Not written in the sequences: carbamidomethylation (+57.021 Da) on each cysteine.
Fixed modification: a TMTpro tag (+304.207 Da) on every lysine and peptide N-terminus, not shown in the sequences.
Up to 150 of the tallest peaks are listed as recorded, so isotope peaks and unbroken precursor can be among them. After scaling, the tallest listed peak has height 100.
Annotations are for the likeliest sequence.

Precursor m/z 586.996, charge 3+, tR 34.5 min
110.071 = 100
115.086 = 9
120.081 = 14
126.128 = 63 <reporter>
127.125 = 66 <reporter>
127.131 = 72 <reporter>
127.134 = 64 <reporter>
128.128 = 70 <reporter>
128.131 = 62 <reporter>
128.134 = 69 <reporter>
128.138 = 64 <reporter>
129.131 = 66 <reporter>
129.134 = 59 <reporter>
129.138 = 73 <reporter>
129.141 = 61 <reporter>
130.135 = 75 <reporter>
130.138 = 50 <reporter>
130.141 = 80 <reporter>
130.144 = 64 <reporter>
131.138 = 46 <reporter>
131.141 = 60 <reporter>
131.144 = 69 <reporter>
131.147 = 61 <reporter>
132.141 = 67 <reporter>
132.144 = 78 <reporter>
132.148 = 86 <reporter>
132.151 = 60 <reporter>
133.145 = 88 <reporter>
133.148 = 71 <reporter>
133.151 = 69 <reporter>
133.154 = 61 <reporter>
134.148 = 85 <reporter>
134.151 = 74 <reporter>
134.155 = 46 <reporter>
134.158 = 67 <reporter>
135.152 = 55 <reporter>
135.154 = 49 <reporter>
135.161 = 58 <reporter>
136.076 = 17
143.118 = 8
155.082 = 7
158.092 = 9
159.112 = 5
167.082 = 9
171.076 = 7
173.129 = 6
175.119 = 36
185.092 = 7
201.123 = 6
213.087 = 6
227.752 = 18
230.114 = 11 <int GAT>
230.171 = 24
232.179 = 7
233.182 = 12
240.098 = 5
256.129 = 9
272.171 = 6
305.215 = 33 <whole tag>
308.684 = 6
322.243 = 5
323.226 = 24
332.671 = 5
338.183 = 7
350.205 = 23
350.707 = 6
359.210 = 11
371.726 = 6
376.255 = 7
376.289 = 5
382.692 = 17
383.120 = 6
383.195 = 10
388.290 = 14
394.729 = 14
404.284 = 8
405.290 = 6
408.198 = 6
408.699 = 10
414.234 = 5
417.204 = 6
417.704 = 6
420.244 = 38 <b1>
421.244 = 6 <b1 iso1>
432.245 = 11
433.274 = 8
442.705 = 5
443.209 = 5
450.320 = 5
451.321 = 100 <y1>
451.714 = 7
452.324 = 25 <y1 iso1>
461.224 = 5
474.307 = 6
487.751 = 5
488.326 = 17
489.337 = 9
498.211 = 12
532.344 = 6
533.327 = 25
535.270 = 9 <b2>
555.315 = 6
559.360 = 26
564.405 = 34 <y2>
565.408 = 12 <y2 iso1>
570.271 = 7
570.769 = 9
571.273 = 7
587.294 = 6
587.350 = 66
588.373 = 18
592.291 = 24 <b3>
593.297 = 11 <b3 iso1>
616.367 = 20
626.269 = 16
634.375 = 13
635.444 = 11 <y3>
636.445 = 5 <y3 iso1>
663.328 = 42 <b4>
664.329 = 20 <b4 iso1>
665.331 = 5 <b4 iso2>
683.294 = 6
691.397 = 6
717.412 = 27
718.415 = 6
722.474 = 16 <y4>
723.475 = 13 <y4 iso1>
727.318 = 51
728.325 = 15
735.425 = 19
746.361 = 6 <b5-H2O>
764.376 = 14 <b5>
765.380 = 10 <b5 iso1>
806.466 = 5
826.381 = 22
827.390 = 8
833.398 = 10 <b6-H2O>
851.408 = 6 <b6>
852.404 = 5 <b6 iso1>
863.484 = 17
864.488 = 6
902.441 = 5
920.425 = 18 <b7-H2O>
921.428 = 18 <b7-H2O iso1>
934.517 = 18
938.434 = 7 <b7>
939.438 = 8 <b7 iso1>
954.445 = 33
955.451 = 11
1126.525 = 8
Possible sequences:
- DDGATSSVSALK - 0.99
Modified residues: only the fixed ones; Formula: C62[13C]14H129N15[15N]4O27; Intensity explained: 72%; Bonds covered: 11 of 11; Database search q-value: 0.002; Source protein: DNA polymerase epsilon catalytic subunit A (POLE, Q07864); Residues: 22-33; Species: Homo sapiens; Residues whose order the peaks leave open: none

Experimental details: Sample origin: Homo sapiens. Recorded for this sample: material: cells. Proteins were proteolysed with trypsin. The experiment used HCD for fragmentation.